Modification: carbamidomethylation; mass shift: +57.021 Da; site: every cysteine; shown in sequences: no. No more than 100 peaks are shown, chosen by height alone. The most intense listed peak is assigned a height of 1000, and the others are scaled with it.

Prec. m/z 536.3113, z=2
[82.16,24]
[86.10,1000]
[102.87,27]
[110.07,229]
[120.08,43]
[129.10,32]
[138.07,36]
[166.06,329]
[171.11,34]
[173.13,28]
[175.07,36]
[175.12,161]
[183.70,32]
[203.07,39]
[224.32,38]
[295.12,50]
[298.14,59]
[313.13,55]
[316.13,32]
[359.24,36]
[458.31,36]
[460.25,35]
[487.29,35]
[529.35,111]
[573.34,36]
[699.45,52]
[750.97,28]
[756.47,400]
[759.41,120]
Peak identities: 175.12: y1 +R, 359.24: y3 +AI, 458.31: y4 +V, 529.35: y5 +A, 699.45: y7 +GL, 756.47: y8 +G, 203.07: b2 +DS, 298.14: b3-H2O, 175.07: a2, 171.11: int LG, 86.10: L/I immonium
Suggested sequence: DSLGGLAVAIR
Est. probability: 0.99
Calculated monoisotopic mass: 1070.6084 Da
Precursor error: -0.3 ppm
Explained intensity: 62%
Backbone bonds with an ion: 7 of 10
Source protein: ABC transporter domain-containing protein (SMACR_09589, A0A8S8ZD37)
Organism: Sordaria macrospora
Measured neutral mass: 1070.608 Da

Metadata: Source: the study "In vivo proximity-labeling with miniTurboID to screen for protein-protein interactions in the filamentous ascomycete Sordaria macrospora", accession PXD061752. Species of origin: Sordaria macrospora. Sample details: material: mycelium, biotin affinity-enriched proteins; medium: Biomalt maize medium. Digestion enzyme: trypsin. Instrument used: Q Exactive HF. Where isotope peaks gave a fragment's charge, it was converted to its singly charged m/z.